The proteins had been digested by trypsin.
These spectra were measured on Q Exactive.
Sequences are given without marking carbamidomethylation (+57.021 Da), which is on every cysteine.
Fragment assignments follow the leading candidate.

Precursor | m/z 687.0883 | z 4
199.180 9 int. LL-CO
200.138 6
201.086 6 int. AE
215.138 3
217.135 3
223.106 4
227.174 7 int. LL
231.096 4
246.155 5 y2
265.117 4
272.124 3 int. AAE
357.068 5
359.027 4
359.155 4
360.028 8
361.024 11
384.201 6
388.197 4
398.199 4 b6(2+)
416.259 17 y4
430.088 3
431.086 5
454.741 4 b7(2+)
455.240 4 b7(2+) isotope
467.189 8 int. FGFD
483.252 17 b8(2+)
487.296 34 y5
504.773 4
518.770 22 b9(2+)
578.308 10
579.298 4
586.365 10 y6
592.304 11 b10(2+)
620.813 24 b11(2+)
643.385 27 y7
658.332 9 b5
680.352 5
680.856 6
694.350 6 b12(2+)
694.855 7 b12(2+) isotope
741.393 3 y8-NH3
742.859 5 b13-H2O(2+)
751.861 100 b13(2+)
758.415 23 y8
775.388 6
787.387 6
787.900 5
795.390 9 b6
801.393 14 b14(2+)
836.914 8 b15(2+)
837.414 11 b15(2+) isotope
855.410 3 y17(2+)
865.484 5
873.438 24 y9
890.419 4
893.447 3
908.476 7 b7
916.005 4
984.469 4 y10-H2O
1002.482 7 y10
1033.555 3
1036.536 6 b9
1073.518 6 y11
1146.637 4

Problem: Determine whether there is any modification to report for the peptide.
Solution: Yes, the following: deamidation on N19.

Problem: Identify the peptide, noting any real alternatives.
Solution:
- RLLCDHLGAFGFDVAAEDN(+0.98)GVAGLAR - 99%

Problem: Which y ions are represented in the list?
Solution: y2, y4, y5, y6, y7, y8, y9, y10, y11 and y17.